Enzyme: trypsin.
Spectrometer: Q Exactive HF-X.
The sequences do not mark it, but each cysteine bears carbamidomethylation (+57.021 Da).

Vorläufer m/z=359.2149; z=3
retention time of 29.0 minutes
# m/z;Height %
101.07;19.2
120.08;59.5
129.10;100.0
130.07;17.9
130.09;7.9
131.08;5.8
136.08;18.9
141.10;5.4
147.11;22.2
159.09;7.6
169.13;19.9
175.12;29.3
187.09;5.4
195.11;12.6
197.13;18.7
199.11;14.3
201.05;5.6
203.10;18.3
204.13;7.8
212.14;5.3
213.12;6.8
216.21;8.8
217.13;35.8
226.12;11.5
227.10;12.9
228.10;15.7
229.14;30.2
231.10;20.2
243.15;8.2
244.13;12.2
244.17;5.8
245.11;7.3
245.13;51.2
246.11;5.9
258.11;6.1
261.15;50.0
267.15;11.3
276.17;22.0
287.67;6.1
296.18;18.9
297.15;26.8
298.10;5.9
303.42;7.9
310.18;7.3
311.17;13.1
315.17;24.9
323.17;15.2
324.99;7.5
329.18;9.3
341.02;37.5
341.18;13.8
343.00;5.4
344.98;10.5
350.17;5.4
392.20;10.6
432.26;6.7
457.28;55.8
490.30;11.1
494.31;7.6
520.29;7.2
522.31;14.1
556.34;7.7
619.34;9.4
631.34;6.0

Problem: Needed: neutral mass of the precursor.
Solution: The expression (m/z − 1.00728) × 3 evaluates to 1074.623 Da.

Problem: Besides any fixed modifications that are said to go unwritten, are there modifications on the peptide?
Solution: No, none to report.

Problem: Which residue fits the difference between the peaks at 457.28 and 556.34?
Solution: The spacing of 99.06 matches valine (V), whose residue mass is 99.07.

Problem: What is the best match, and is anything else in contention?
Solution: PFFKVPVNK [firm]

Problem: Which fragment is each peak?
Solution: imm(F) at 120.08; y1-H2O at 129.10; y1-NH3 at 130.09; y2++ at 131.08; y1 at 147.11; a2 at 217.13; y4++ at 229.14; y2-H2O at 243.15; y2-NH3 at 244.13; b2 at 245.13; y2 at 261.15; b5++ at 310.18; int PVN at 311.17; b3 at 392.20; y4 at 457.28; b4 at 520.29; int FFKV at 522.31; y5 at 556.34

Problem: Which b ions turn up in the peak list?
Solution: b2, b3, b4 and b5.